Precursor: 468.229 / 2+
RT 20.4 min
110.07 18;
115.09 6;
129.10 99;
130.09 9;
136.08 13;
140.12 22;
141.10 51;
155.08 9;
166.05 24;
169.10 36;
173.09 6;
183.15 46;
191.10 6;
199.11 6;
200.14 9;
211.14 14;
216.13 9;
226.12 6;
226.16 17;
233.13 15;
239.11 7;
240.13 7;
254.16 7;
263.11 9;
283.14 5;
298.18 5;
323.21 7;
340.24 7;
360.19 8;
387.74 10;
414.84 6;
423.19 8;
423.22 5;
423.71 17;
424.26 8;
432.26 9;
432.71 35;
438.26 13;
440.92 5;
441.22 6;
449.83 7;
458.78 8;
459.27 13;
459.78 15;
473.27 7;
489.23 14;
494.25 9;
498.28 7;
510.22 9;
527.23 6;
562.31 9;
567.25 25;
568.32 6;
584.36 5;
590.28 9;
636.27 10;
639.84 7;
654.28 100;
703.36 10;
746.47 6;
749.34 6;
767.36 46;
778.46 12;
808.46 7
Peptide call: APLSGSKEM[Oxidation] - very high
Modified residues: oxidation on M9
Chemical formula: C38H66N10O15S
Monoisotopic mass: 934.4430 Da
Intensity explained: 42%
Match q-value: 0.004
Protein match: Pre-mRNA-splicing factor SLU7 (SLU7, O95391)
Location: 12-20
Species: Homo sapiens
Precursor neutral mass: 934.443 Da
Fragment assignments: 654.28 y6, 141.10 a2, 767.36 y7, 169.10 b2, 432.71 y8(2+), 567.25 y5, 166.05 y1, 423.71 y8-H2O(2+), 703.36 y7-CH4SO, 636.27 y6-H2O, 590.28 y6-CH4SO, 510.22 y4, 423.19 y3, 360.19 internal-SGSK, 749.34 y7-H2O, 298.18 internal-PLS

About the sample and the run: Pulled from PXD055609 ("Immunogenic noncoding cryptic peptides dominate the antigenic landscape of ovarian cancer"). Sample origin: Homo sapiens. The study asks whether HLA class I presents immunogenic cryptic peptides from noncoding genomic regions in ovarian cancer. HLA-I immunopeptidomics combined with RNA sequencing was applied to five metastatic ovarian tumors, and prioritized cryptic peptides were tested for stimulation of autologous CD8+ T cells. The sample: clinical group: metastatic ovarian cancer; extract: HLA class I immunopeptidome. The samples were not digested with a protease. The peptide ions were fragmented by HCD; the mass spectrometer was Orbitrap Eclipse.